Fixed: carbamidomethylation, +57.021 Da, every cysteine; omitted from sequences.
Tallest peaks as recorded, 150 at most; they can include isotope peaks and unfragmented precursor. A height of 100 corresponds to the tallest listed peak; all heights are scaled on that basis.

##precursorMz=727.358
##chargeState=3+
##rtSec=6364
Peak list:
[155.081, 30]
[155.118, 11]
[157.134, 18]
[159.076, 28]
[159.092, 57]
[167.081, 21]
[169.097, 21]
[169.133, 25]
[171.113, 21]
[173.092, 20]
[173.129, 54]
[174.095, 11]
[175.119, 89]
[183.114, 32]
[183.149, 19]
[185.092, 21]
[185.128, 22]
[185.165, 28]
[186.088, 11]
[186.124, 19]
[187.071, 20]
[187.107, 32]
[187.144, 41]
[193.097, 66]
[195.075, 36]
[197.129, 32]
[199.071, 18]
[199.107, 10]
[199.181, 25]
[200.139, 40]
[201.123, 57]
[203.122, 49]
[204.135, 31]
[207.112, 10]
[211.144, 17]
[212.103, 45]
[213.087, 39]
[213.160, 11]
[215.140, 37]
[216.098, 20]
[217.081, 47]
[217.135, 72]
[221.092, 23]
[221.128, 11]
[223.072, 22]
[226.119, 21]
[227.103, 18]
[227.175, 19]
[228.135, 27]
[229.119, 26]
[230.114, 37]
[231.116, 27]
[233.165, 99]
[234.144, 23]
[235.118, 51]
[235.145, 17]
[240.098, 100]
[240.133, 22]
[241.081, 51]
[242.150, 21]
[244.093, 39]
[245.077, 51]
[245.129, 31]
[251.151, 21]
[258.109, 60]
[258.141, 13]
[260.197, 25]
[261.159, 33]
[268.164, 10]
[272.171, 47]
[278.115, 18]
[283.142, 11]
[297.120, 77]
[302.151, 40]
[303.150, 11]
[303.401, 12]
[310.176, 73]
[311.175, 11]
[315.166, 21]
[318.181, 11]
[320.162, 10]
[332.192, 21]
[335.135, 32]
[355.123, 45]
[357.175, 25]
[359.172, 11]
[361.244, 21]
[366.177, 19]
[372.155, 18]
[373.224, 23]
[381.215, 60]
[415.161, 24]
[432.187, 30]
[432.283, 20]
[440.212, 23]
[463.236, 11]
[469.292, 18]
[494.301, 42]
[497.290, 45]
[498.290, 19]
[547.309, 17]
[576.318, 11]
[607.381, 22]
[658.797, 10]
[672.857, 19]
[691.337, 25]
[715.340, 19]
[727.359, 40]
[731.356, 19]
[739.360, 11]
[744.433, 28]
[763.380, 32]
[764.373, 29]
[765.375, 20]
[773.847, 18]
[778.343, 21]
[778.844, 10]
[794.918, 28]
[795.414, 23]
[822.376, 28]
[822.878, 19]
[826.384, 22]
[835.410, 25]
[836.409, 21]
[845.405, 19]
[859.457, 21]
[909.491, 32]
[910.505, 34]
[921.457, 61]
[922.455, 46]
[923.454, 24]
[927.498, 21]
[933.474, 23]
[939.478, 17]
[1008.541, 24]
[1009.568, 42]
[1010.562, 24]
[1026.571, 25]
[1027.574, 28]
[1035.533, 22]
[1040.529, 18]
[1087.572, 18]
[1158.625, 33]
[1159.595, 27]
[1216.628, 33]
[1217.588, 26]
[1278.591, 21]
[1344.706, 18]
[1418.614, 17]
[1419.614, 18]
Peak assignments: 240.098 -> b2-H2O | 297.120 -> b3-H2O | 310.176 -> y2 | 381.215 -> y3 | 258.109 -> b2 | 241.081 -> b2-NH3 | 494.301 -> y4 | 727.359 -> precursor³⁺ | 230.114 -> a2 | 1216.628 -> y10 | 335.135 -> int GYN | 432.187 -> int GYNP | 794.918 -> y13²⁺ | 744.433 -> y6 | 373.224 -> int PFK | 795.414 -> y13²⁺+i | 933.474 -> y15²⁺ | 607.381 -> y5 | 859.457 -> y7 | 778.343 -> b13-H2O²⁺ | 672.857 -> y11²⁺ | 366.177 -> int LDH | 1344.706 -> y11 | 1419.614 -> b12-NH3 | 1087.572 -> y9 | 1418.614 -> b12-H2O | 359.172 -> int NPF | 778.844 -> b13-H2O²⁺+i
Best hit: EQGYNPFKEDLDHLLAYK
Est. probability: 99%
Other candidates: nothing close
Formula: C100H146N24O31
Theoretical neutral mass: 2179.0586 Da
Cleavages seen: 12 of 17
Source protein: Nudix hydrolase domain-containing protein (NUDT15, A0ABI7ZE40)
Position in protein: 175-192
Species: Felis catus
Precursor neutral mass: 2179.052 Da
Order taken from the database: E1-Q2, Y4-N5, P6-F7, D10-L11, Y17-K18

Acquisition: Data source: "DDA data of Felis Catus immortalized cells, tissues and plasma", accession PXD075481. Species: Felis catus. Sample conditions: material: brain tissue; health: healthy. Proteins were digested with trypsin. For these measurements the instrument was Q Exactive HF and fragmentation was done by HCD.